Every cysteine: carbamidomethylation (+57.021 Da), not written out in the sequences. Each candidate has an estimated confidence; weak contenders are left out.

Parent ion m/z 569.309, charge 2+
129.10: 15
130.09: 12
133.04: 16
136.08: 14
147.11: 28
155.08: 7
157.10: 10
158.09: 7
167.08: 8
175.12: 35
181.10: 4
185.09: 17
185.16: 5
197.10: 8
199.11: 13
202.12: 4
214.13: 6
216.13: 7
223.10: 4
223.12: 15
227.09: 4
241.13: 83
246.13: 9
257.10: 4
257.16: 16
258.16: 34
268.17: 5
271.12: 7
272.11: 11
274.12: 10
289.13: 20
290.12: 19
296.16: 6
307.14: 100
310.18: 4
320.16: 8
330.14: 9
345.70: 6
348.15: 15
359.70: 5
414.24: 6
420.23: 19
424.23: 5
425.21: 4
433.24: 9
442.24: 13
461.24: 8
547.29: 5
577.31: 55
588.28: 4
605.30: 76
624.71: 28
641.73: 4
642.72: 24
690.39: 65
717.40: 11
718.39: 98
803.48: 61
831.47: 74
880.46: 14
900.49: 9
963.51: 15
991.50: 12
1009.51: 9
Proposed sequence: TRPSYILCK, near certain, 99%
Modifications: only the fixed ones; Molecular formula: C50H84N14O14S; Theoretical neutral mass: 1136.6012 Da; Matched intensity: 77%; Backbone bonds with an ion: 6 of 8; Source protein: Transglutaminase-like domain-containing protein (MGAL_10B086807, A0A8B6H439); Location: 402-410; Species: Mytilus galloprovincialis; Observed mass: 1136.603 Da; Stretches of unproven order: T1-R2, P3-S4
Fragment assignments: 129.10: y1-H2O, 130.09: y1-NH3, 133.04: imm(C(cam)), 136.08: imm(Y), 147.11: y1, 157.10: PS-CO internal, 167.08: PS-H2O internal, 185.09: PS internal, 241.13: b2-NH3, 246.13: LC-CO internal, 258.16: b2, 274.12: LC internal, 289.13: y2-H2O, 290.12: y2-NH3, 307.14: y2, 330.14: PSY-H2O internal, 348.15: PSY internal, 359.70: b6^2+, 414.24: a4, 420.23: y3, 424.23: b4-H2O, 425.21: b4-NH3, 442.24: b4, 461.24: PSYI internal, 577.31: a5, 588.28: b5-NH3, 605.30: b5, 690.39: a6, 718.39: b6, 803.48: a7, 831.47: b7, 880.46: y7, 963.51: a8, 991.50: b8

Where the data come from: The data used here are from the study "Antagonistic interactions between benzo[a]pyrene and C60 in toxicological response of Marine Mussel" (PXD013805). Organism(s): Mytilus galloprovincialis. Marine mussels were exposed for 3 days to benzo[a]pyrene, fullerene (nC60) or mixtures of benzo[a]pyrene with 1 mg/L nC60, against a DMSO vehicle control, to study the interaction of the two contaminants. Label-free shotgun proteomics of digestive gland tissue (3 pooled mussels per replicate) was used alongside DNA damage biomarkers and chemical uptake measurements. The sample: material: digestive gland. Digestion: trypsin. Spectra from LTQ Orbitrap Velos.